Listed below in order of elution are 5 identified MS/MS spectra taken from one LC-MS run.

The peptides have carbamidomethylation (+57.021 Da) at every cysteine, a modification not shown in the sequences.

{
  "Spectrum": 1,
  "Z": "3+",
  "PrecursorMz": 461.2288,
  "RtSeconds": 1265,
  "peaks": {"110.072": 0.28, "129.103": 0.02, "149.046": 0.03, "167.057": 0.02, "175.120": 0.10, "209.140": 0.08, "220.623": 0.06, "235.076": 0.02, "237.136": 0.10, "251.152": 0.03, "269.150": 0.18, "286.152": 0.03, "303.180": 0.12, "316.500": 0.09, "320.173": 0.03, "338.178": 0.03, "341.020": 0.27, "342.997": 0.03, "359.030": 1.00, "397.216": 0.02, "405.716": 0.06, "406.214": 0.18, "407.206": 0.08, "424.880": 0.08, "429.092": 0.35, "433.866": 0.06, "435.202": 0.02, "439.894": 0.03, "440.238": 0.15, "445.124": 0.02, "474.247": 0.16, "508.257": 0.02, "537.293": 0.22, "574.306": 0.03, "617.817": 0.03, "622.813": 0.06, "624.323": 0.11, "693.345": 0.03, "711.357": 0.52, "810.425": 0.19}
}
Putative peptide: M[Oxidation]SSLHVSSPHQR
Confidence: 99%
Intensity explained: 52%; Measured neutral mass: 1380.665 Da
Ion assignments:
m/z 110.07: imm H
m/z 175.12: y1+
m/z 209.14: int. HV-CO
m/z 220.62: y3++
m/z 235.08: b2+
m/z 237.14: int. HV
m/z 251.15: int. LH
m/z 269.15: y4++
m/z 286.15: y2-NH3+
m/z 303.18: y2+
m/z 405.72: y7++
m/z 439.89: prec-CH4SO+++
m/z 440.24: y3+
m/z 474.25: y8++
m/z 508.26: b5-CH4SO+
m/z 537.29: y4+
m/z 574.31: y10++
m/z 617.82: y11++
m/z 624.32: y5+
m/z 693.35: y6-H2O+
m/z 711.36: y6+
m/z 810.43: y7+

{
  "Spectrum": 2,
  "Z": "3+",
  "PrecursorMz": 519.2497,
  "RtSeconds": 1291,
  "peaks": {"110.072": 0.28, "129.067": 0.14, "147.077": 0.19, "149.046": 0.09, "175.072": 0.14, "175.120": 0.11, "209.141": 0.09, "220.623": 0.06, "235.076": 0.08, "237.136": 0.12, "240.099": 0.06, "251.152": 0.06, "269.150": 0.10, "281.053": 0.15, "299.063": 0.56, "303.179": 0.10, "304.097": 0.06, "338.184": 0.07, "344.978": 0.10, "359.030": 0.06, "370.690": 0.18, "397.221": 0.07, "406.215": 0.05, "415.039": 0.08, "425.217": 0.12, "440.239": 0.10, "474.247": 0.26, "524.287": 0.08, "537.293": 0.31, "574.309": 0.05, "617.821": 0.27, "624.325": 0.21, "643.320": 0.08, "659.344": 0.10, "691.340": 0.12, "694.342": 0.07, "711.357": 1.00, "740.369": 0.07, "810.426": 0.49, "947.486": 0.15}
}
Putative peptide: SSM[Oxidation]SSLHVSSPHQR
Confidence: 99%
Intensity explained: 71%; Measured neutral mass: 1554.727 Da
Ion assignments:
m/z 110.07: imm H
m/z 147.08: a2+
m/z 175.07: b2+
m/z 175.12: y1+
m/z 209.14: int. HV-CO
m/z 220.62: y3++
m/z 235.08: int. SM[Oxidation]
m/z 237.14: int. HV
m/z 251.15: int. LH
m/z 269.15: y4++
m/z 303.18: y2+
m/z 304.10: b3-H2O+
m/z 338.18: int. SLH
m/z 425.22: int. SSLH
m/z 440.24: y3+
m/z 474.25: y8++
m/z 537.29: y4+
m/z 574.31: y10++
m/z 617.82: y11++
m/z 624.33: y5+
m/z 659.34: y12-CH4SO++
m/z 691.34: y12++
m/z 711.36: y6+
m/z 810.43: y7+
m/z 947.49: y8+

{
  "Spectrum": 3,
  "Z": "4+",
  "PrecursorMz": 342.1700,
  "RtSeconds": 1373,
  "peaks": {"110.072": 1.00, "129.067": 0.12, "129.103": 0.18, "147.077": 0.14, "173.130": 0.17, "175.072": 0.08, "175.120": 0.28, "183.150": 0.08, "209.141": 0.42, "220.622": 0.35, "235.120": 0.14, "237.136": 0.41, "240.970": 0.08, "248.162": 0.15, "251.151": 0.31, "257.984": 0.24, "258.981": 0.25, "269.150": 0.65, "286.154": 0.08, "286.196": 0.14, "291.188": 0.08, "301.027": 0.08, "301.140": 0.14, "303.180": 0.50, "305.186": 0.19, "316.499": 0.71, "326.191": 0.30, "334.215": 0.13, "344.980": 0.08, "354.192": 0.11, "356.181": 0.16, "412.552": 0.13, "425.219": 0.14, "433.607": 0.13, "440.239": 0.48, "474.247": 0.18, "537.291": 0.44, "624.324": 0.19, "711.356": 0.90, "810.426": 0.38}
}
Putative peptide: MSSLHVSSPHQR
Confidence: 90%
Intensity explained: 75%; Measured neutral mass: 1364.651 Da
Ion assignments:
m/z 110.07: imm H
m/z 147.08: int. SS-CO
m/z 175.07: int. SS
m/z 175.12: y1+
m/z 209.14: int. HV-CO
m/z 220.62: y3++
m/z 235.12: int. PH
m/z 237.14: int. HV
m/z 251.15: int. LH
m/z 269.15: y4++
m/z 286.15: y2-NH3+
m/z 303.18: y2+
m/z 316.50: y8+++
m/z 354.19: y9+++
m/z 356.18: y6++
m/z 425.22: int. SSLH
m/z 440.24: y3+
m/z 474.25: y8++
m/z 537.29: y4+
m/z 624.32: y5+
m/z 711.36: y6+
m/z 810.43: y7+

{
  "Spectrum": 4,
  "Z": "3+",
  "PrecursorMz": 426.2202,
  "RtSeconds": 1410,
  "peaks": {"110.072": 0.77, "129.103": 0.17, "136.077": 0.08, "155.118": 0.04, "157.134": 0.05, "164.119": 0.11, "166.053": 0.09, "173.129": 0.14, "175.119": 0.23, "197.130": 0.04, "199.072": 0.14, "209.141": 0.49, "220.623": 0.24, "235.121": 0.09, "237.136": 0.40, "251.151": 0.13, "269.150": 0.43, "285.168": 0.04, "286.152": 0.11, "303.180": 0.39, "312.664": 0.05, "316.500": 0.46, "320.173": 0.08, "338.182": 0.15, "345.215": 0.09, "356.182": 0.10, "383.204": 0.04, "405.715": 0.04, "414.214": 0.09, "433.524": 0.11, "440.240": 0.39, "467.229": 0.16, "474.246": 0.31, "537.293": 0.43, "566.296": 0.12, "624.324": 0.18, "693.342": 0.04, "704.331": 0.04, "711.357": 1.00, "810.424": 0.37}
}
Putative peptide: [Acetyl]-SSLHVSSPHQR
Confidence: 99%
Intensity explained: 88%; Measured neutral mass: 1275.639 Da
Ion assignments:
m/z 110.07: imm H
m/z 175.12: y1+
m/z 199.07: b2-H2O+
m/z 209.14: int. HV-CO
m/z 220.62: y3++
m/z 235.12: int. PH
m/z 237.14: int. HV
m/z 251.15: int. LH
m/z 269.15: y4++
m/z 285.17: y2-H2O+
m/z 286.15: y2-NH3+
m/z 303.18: y2+
m/z 312.66: y5++
m/z 316.50: y8+++
m/z 320.17: int. SLH-H2O
m/z 338.18: int. SLH
m/z 356.18: y6++
m/z 383.20: y10+++
m/z 405.72: y7++
m/z 440.24: y3+
m/z 467.23: b4+
m/z 474.25: y8++
m/z 537.29: y4+
m/z 566.30: b5+
m/z 624.32: y5+
m/z 693.34: y6-H2O+
m/z 711.36: y6+
m/z 810.42: y7+

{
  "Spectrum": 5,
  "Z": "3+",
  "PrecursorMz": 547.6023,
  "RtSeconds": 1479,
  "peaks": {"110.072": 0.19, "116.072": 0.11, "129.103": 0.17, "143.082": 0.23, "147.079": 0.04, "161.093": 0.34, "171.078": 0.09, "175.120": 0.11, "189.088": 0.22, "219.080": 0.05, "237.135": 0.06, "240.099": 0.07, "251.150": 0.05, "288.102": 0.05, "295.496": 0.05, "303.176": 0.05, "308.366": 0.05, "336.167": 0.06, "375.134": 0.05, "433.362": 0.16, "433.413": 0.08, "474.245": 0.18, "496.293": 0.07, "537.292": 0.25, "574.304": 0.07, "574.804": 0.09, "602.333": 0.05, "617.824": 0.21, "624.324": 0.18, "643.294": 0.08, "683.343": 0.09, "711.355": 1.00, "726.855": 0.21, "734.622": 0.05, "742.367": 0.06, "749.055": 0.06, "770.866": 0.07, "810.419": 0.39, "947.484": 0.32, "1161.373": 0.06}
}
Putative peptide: TSSMSSLHVSSPHQR
Confidence: 99%
Intensity explained: 72%; Measured neutral mass: 1639.785 Da
Ion assignments:
m/z 110.07: imm H
m/z 161.09: a2+
m/z 171.08: b2-H2O+
m/z 175.12: y1+
m/z 189.09: b2+
m/z 219.08: int. SM
m/z 237.14: int. HV
m/z 251.15: int. LH
m/z 303.18: y2+
m/z 474.25: y8++
m/z 537.29: y4+
m/z 574.30: y10++
m/z 574.80: y10++ isotope
m/z 617.82: y11++
m/z 624.32: y5+
m/z 683.34: y12++
m/z 711.36: y6+
m/z 726.86: y13++
m/z 810.42: y7+
m/z 947.48: y8+

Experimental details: The sample comes from Homo sapiens. The fragmentation method was HCD.